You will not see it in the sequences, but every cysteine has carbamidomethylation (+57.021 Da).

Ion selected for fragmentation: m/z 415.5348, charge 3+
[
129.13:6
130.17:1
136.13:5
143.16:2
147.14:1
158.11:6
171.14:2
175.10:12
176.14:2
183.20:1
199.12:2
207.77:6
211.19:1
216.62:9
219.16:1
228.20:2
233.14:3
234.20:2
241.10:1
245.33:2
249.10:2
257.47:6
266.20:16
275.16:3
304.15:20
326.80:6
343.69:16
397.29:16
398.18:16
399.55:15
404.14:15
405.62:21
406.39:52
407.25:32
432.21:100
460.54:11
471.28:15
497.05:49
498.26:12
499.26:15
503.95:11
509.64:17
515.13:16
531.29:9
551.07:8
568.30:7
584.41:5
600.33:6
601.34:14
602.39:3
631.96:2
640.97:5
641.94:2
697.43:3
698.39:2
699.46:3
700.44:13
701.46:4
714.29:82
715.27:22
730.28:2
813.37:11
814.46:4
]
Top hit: HFFYSMKER - fairly high
Modifications: none | Mass error: +1.4 ppm | Cleavages seen: 3 of 8 | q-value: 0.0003 | Protein match: Rho guanine nucleotide exchange factor 28 (ARHGEF28, Q8N1W1) | Protein positions: 906-914 | Observed mass: 1243.583 Da | Stretches of unproven order: H1-F2, F3-K7
Peak assignments: 136.13 = imm(Y), 143.16 = b2 2+, 158.11 = y1-NH3, 175.10 = y1, 216.62 = b3 2+ or y3 2+, 304.15 = y2, 404.14 = a3, 432.21 = y3 or b3, 471.28 = b7 2+, 813.37 = y6 or b6

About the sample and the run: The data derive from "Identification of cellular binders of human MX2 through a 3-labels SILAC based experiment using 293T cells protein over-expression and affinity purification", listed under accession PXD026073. The sample comes from Homo sapiens. Experimental condition: strain: 293T; material: cell lysate; extract: streptavidin affinity purification. Protein cleavage by trypsin. Acquired on LTQ Orbitrap Velos. Expect fragment mass errors of up to 0.5 m/z.